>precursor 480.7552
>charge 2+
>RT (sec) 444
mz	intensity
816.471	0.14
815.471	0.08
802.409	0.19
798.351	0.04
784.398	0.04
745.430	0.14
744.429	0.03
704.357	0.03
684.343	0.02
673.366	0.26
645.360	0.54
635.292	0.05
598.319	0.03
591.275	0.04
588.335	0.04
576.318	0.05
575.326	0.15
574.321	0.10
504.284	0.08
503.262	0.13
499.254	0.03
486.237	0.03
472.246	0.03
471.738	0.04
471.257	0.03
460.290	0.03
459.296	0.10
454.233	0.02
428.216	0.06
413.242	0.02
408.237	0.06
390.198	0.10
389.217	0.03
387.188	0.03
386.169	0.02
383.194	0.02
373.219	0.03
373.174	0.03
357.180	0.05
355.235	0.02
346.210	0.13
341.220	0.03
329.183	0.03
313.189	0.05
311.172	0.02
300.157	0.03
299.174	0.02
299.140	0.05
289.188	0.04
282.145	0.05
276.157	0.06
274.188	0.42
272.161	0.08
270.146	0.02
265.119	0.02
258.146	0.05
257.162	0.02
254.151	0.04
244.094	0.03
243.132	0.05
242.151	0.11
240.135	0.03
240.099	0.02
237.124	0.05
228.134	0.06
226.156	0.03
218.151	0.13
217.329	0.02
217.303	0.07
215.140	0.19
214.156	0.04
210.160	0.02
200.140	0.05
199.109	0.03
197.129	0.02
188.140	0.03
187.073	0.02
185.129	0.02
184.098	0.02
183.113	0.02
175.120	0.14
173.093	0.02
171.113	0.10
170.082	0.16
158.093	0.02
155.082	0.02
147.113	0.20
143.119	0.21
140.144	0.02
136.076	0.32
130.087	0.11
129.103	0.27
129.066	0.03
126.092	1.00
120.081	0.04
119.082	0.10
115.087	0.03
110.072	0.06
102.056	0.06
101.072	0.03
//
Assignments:
y1 +K	147.113
y2 +A	218.151
y3 +A	289.188
y4 +G	346.210
y5 +L	459.296
y6 +E	588.335
y7 +G	645.360
b3 +TK[Malonyl]G	373.174
y1-H2O	129.103
y1-NH3	130.087
y2-H2O	200.140
y3-NH3	272.161
y4-NH3	329.183
precursor-NH3^2+	472.246
imm(E)	102.056
Proposed peptides: {"TK[Malonyl]GELGAAK": "near certain, 99%"}
PTMs: malonylation on K2
Chemical formula: C40H69N11O16
Calculated monoisotopic mass: 959.4924 Da
Backbone bonds with an ion: 7 of 8
Stretches of unproven order: T1-K2

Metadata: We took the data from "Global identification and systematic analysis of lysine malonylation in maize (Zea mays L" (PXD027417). The biological material was derived from Zea mays. Qualitative survey of lysine malonylation in maize young leaves. Leaf protein pooled from three plants was digested, fractionated and enriched with an anti-malonyllysine antibody, then analysed by LC-MS/MS to map malonylation sites; there is no comparison between conditions. Urea extraction of leaf protein, TCA precipitation, trypsin digestion, high-pH reversed-phase fractionation, anti-malonyllysine antibody enrichment; EASY-nLC 1000 nanoLC with Q Exactive Plus, data-dependent MS/MS. Sample conditions: strain: Qingnong-11; material: young leaves; time: four-leaf stage; setting: greenhouse, 25 °C; extract: anti-malonyllysine antibody enrichment of tryptic peptides. The digesting enzyme was trypsin. Fragment spectra were generated by HCD and measured on Q Exactive Plus.